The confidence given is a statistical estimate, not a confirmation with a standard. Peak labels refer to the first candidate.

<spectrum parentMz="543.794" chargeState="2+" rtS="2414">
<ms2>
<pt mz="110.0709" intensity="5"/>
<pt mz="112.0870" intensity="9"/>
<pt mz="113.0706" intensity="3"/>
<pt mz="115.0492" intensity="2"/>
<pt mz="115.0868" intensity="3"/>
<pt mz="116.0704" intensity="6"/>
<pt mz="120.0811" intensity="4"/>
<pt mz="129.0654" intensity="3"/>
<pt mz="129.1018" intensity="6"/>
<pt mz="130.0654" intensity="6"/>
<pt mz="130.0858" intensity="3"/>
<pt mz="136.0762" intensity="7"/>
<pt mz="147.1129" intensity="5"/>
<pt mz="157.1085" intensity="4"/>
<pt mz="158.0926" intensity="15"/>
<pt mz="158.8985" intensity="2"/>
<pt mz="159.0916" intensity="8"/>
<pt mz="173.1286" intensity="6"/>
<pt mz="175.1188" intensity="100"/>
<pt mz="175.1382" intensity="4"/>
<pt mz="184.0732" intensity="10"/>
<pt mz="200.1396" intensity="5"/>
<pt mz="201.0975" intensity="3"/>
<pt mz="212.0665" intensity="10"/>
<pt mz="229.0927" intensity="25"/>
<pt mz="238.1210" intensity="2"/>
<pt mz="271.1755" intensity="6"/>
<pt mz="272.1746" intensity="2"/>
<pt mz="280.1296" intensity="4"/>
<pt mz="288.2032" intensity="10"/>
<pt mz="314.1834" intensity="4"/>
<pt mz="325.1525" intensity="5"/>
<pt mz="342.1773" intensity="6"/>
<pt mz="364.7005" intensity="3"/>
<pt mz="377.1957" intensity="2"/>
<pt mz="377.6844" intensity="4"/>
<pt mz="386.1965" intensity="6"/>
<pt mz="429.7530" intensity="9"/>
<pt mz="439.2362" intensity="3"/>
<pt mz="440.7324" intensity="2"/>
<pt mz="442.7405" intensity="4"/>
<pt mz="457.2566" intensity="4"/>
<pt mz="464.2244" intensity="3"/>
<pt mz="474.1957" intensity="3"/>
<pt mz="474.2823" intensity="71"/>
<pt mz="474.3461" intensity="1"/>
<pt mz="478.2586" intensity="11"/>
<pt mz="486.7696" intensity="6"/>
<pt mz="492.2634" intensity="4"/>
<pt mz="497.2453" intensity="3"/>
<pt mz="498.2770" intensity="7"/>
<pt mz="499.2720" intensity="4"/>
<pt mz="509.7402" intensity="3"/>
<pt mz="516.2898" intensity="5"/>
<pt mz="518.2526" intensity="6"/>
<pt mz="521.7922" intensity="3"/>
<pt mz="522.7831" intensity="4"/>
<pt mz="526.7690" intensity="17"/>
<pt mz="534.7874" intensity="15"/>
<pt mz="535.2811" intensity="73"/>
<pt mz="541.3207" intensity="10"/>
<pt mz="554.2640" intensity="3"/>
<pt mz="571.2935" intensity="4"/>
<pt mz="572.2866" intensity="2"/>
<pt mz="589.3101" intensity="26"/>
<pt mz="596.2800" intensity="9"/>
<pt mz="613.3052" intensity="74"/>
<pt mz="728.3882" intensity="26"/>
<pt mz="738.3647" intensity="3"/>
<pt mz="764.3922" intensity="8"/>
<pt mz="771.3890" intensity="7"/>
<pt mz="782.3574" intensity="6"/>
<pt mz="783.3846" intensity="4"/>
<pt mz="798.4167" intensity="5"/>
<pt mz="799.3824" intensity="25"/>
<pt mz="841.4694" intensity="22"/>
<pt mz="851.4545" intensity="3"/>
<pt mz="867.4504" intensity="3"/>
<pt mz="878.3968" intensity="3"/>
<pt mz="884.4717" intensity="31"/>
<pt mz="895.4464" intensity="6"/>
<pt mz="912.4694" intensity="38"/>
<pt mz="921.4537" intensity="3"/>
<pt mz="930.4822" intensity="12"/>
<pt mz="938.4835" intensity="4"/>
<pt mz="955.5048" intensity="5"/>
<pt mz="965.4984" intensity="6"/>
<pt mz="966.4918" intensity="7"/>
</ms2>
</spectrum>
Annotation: 112.0870 [immonium R-NH3]; 157.1085 [y1-H2O+]; 158.0926 [y1-NH3+]; 159.0916 [immonium W]; 175.1188 [y1+]; 201.0975 [a2+]; 212.0665 [b2-NH3+]; 229.0927 [b2+]; 271.1755 [y2-NH3+]; 288.2032 [y2+]; 314.1834 [a3+]; 325.1525 [b3-NH3+]; 342.1773 [b3+]; 429.7530 [y6++]; 457.2566 [y3-NH3+]; 474.2823 [y3+]; 478.2586 [y7-NH3++]; 486.7696 [y7++]; 498.2770 [b4+]; 534.7874 [parent-H2O++]; 535.2811 [parent-NH3++]; 571.2935 [y4-H2O+]; 572.2866 [y4-NH3+]; 589.3101 [y4+]; 596.2800 [b5-NH3+]; 613.3052 [b5+]; 728.3882 [y5-NH3+]; 771.3890 [a6+]; 782.3574 [b6-NH3+]; 799.3824 [b6+]; 841.4694 [y6-NH3+]; 884.4717 [a7+]; 895.4464 [b7-NH3+]; 912.4694 [b7+]; 955.5048 [y7-NH3+]
Best match: NNLRDWLR (confident)
Theoretical neutral mass: 1085.5730 Da | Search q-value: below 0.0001 | Order not fixed by the main ion series: none

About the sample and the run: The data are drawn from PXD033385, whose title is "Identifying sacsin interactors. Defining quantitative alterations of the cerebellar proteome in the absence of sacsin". The study's record names Homo sapiens and Mus musculus. Conditions of this sample: strain: C57BL/6; material: cerebellum; genotype: wild type; extract: whole tissue lysate (8 M urea); method: Orbitrap Exploris 480. The protease used was trypsin. Fragmentation: HCD.